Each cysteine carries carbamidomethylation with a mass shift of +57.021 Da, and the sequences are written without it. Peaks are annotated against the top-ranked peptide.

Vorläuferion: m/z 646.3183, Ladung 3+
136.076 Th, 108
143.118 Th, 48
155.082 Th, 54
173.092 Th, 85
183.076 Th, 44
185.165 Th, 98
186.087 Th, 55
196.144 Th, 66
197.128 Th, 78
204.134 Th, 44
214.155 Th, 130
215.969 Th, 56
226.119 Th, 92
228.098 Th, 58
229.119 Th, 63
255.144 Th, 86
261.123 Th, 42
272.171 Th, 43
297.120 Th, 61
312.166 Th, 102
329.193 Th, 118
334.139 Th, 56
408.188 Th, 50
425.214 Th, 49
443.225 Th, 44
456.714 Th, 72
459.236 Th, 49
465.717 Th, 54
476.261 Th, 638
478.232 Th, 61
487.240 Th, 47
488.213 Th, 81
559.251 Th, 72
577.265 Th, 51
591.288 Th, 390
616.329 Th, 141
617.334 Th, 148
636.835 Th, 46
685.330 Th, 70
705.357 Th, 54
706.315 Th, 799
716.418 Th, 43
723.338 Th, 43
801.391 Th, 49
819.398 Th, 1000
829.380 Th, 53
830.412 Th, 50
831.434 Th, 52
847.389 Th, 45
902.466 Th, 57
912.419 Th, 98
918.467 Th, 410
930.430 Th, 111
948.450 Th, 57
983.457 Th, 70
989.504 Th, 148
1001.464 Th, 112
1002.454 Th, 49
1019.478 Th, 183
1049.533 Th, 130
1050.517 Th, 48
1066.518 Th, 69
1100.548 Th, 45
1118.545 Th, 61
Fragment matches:
| m/z | ion |
|---|---|
| 136.076 | imm Y |
| 155.082 | internal GP |
| 173.092 | a2 |
| 183.076 | b2-H2O |
| 186.087 | internal AN |
| 229.119 | internal ID |
| 255.144 | y2-NH3 |
| 261.123 | internal PY |
| 272.171 | y2 |
| 297.120 | b3-H2O |
| 312.166 | y3-NH3 |
| 329.193 | y3 |
| 425.214 | b4-H2O |
| 443.225 | b4 |
| 459.236 | y4-NH3 |
| 465.717 | b9-H2O++ |
| 476.261 | y4 |
| 591.288 | y5 |
| 685.330 | b6-H2O |
| 706.315 | y6 |
| 801.391 | y7-H2O |
| 819.398 | y7 |
| 829.380 | b8-H2O |
| 847.389 | b8 |
| 918.467 | y8 |
| 930.430 | b9-H2O |
| 948.450 | b9 |
| 989.504 | y9 |
| 1001.464 | b10-H2O |
| 1002.454 | b10-NH3 |
| 1019.478 | b10 |
| 1118.545 | b11 |
What it could be:
1. EANKPYSGTAVIDDFGPR | 99%
Chemical formula: C85H129N23O29 | Theoretical neutral mass: 1935.9327 Da | Mass error: +0.2 ppm | Backbone bonds with an ion: 10 of 17 | Measured neutral mass: 1935.933 Da | Order not fixed by the main ion series: E1-K4, P5-G8, P17-R18

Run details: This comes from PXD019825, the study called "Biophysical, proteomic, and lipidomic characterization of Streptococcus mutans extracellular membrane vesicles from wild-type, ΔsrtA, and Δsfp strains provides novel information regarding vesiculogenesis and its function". The origin of the sample is Streptococcus mutans serotype C. Conditions of this sample: material: cytoplasmic membrane; medium: Terleckyj defined medium; genotype: srtA deletion. Proteins were proteolysed with trypsin. Analysis was carried out on Q Exactive HF.